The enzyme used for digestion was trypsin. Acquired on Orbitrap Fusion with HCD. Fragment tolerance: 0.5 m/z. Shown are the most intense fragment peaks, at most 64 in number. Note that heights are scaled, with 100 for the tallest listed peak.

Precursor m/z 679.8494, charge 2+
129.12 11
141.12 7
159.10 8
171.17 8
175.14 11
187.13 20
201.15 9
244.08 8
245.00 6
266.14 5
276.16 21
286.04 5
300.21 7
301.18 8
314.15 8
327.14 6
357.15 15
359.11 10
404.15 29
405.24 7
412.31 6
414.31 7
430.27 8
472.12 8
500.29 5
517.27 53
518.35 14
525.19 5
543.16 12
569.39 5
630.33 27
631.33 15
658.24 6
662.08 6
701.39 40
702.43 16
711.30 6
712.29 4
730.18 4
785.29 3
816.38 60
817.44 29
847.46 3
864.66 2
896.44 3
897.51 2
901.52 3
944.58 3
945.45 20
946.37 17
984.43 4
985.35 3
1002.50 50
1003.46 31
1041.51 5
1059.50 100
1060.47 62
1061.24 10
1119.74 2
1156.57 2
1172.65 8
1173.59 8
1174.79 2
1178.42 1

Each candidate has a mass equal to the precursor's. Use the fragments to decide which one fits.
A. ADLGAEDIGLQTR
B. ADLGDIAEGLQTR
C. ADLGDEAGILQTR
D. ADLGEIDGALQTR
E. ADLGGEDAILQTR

ADLGGEDAILQTR, candidate E.

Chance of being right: 0.99
Labelled peaks: 1059.50 = y10, 1060.47 = y10 isotope, 816.38 = y7, 517.27 = y4, 1002.50 = y9, 701.39 = y6, 1003.46 = y9 isotope, 817.44 = y7 isotope, 404.15 = y3, 630.33 = y5, 276.16 = y2, 187.13 = b2, 945.45 = y8, 702.43 = y6 isotope, 357.15 = b4, 518.35 = y4 isotope, 543.16 = b6, 175.14 = y1, 159.10 = a2, 1172.65 = y11, 405.24 = y3 isotope, 300.21 = b3, 414.31 = b5, 711.30 = b8-H2O, 658.24 = b7, 525.19 = b6-H2O, 500.29 = y4-NH3, 1041.51 = y10-H2O, 984.43 = y9-H2O, 985.35 = y9-H2O isotope, 1156.57 = a12